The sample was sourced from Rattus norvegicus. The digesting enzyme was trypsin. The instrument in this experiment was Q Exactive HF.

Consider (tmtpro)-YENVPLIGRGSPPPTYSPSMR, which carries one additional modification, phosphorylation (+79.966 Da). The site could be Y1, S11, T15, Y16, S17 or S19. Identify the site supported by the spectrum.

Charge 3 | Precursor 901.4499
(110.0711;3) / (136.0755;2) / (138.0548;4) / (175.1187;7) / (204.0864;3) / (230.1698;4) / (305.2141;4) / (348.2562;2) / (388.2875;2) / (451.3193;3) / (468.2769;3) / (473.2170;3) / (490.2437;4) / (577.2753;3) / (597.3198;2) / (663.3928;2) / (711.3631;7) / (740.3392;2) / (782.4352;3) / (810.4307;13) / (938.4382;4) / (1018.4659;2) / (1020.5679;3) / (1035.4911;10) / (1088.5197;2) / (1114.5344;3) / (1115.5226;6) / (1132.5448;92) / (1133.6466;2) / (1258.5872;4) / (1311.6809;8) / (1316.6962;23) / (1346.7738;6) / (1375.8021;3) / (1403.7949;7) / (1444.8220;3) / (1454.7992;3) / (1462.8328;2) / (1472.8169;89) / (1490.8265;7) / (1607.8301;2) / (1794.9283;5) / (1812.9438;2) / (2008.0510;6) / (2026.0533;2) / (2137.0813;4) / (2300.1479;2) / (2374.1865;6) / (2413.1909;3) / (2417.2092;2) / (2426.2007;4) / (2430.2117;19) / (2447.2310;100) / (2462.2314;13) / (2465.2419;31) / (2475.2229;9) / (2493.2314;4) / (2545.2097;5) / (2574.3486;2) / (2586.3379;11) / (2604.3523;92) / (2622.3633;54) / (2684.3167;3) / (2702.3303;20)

site: S11 | peptide: (tmtpro)-YENVPLIGRGS(ph)PPPTYSPSMR. y9 at 1035.4911 and y10 at 1132.5448 can be matched with the modification on S11, but not with it on T15. Putting the modification on S11 matches y6 at 740.3392, y9 at 1035.4911 and y10 at 1132.5448; putting it on Y16 does not. Modification at S11 explains y5 at 577.2753, y9 at 1035.4911 and y10 at 1132.5448; modification at S17 does not.

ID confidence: high, 99%
Explained peaks:
- 136.0755: imm Y
- 175.1187: y1
- 305.2141: intact tag
- 468.2769: b1
- 473.2170: y4-NH3
- 490.2437: y4
- 577.2753: y5
- 597.3198: b2
- 711.3631: b3
- 740.3392: y6
- 782.4352: a4
- 810.4307: b4
- 938.4382: y8
- 1018.4659: y9-NH3
- 1020.5679: b6
- 1035.4911: y9
- 1114.5344: y10-H2O
- 1115.5226: y10-NH3
- 1132.5448: y10
- 1133.6466: b7
- 1258.5872: y12-H3PO4
- 1346.7738: b9
- 1375.8021: a10
- 1403.7949: b10
- 1472.8169: b11-H3PO4
- 1794.9283: y17-H3PO4
- 2008.0510: y19-H3PO4
- 2137.0813: y20-H3PO4
- 2702.3303: precursor